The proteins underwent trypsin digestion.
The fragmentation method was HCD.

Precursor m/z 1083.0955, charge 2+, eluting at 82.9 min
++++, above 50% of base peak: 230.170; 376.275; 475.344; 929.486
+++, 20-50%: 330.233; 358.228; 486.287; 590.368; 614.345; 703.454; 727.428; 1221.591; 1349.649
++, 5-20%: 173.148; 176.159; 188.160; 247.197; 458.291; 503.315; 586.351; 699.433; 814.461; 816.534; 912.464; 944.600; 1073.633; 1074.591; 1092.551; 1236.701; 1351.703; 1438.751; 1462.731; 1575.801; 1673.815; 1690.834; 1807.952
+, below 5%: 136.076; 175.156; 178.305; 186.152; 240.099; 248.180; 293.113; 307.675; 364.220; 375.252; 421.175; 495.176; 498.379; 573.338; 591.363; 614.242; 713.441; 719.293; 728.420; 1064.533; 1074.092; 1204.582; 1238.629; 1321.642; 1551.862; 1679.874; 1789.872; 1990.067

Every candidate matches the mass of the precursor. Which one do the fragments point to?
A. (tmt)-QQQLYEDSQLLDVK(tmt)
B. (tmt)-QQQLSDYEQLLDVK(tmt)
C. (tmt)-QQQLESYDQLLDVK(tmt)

Selected: B, (tmt)-QQQLSDYEQLLDVK(tmt). Counting the matched b and y ions gives 19 for A, 22 for B and 19 for C.

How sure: confident, 99%
Interpreted peaks:
376.275 y1
475.344 y2
590.368 y3
703.454 y4
816.534 y5
944.600 y6
1073.633 y7
1236.701 y8
1438.751 y10
1807.952 y13
358.228 b1
486.287 b2
614.345 b3
727.428 b4
814.461 b5
929.486 b6
1092.551 b7
1221.591 b8
1349.649 b9
1462.731 b10
1575.801 b11
1690.834 b12
573.338 y3-NH3
912.464 b6-NH3
1673.815 b12-NH3
330.233 a1
458.291 a2
586.351 a3
699.433 a4
1074.092 precursor-H2O^2
1074.591 precursor-NH3^2
293.113 internal YE
136.076 Imm-Y
230.170 intact tag